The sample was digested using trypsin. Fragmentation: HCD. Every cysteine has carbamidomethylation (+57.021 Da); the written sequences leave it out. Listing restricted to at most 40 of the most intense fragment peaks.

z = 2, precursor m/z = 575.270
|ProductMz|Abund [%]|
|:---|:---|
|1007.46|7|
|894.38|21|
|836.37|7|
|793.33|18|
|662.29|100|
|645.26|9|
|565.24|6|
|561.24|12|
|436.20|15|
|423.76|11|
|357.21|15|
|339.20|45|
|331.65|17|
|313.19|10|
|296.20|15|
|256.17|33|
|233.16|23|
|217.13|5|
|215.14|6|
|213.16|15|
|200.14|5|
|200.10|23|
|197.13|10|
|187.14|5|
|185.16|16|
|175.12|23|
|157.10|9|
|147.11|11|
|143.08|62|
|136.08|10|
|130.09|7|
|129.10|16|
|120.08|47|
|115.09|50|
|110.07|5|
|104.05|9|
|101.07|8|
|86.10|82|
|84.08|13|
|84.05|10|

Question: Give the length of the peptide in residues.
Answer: 9 residues long.

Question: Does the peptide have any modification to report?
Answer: Yes; carbamylation on the N-terminus.

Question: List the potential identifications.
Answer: {"[+43.0058]-VLTMPETCR": "90%"}

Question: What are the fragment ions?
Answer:
662.29: y5
86.10: Imm-L/I
143.08: b1
115.09: a1
339.20: b3-H2O
256.17: b2
175.12: y1
894.38: y7
793.33: y6
331.65: y5^2
436.20: y3
357.21: b3
197.13: internal LT-H2O
84.05: Imm-E-H2O
645.26: y5-NH3
104.05: Imm-M
1007.46: y8
215.14: internal LT
565.24: y4
187.14: internal LT-CO